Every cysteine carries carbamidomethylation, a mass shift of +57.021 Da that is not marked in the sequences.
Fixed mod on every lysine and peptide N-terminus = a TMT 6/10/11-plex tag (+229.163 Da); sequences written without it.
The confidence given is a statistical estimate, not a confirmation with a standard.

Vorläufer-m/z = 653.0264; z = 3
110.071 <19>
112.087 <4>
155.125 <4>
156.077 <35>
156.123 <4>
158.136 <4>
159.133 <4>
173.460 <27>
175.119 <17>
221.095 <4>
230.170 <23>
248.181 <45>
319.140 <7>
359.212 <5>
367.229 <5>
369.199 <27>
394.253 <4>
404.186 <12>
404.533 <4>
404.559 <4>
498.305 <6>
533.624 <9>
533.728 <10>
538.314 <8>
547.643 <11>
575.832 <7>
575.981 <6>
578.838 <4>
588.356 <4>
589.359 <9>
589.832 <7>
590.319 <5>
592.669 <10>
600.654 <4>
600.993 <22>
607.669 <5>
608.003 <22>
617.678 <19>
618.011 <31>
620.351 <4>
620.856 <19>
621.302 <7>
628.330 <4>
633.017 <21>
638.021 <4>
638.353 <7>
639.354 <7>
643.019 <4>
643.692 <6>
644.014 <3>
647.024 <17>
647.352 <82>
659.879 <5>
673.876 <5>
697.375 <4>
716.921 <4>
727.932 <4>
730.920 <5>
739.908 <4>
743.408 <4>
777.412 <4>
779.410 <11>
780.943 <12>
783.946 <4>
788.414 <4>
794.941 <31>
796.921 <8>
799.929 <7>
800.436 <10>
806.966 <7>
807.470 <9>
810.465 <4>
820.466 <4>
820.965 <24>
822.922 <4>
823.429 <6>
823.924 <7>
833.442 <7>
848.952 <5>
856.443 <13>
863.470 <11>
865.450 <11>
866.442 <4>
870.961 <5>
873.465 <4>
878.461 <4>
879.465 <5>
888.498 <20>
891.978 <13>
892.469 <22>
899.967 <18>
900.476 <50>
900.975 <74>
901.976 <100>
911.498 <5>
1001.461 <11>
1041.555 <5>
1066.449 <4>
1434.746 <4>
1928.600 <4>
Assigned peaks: none made
Leading candidate: no peptide assigned

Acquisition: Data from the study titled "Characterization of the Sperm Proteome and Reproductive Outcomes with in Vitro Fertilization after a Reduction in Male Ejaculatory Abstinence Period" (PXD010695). The sample derives from Homo sapiens. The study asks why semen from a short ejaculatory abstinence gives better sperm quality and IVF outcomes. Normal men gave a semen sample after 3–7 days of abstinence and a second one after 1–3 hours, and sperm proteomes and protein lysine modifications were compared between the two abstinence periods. Conditions of this sample: material: sperm from semen; clinical group: normal. Enzyme used for proteolysis: trypsin. Recorded with HCD fragmentation (instrument: Orbitrap Fusion).